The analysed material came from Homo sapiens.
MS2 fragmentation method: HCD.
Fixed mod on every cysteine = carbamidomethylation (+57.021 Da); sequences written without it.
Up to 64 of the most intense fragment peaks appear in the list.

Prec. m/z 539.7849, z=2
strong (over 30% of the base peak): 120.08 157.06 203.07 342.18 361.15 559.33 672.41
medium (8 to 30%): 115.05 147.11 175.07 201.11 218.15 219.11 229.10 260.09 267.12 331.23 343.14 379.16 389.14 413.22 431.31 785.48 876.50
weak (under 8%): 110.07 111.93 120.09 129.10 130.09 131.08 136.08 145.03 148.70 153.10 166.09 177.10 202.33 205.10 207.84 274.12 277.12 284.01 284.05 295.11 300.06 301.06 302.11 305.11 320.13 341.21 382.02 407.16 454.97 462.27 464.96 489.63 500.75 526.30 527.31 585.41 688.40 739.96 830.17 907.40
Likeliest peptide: SDGFIPMLAK [99%]
Mods: none; Explained intensity: 59%; Backbone bonds with an ion: 8 of 9; Organism: Homo sapiens; Measured neutral mass: 1077.555 Da; Stretches of unproven order: S1-D2
Peak labels: 120.08 -> imm(F), 129.10 -> y1-18, 130.09 -> y1-17, 147.11 -> y1, 175.07 -> a2, 177.10 -> int. GF-28, 201.11 -> int. PM-28, 203.07 -> b2, 205.10 -> int. GF, 218.15 -> y2, 229.10 -> int. PM, 260.09 -> b3, 320.13 -> int. DGF, 331.23 -> y3, 342.18 -> int. IPM, 379.16 -> a4, 389.14 -> b4-18, 407.16 -> b4, 413.22 -> int. PMLA, 462.27 -> y4, 559.33 -> y5, 672.41 -> y6, 876.50 -> y8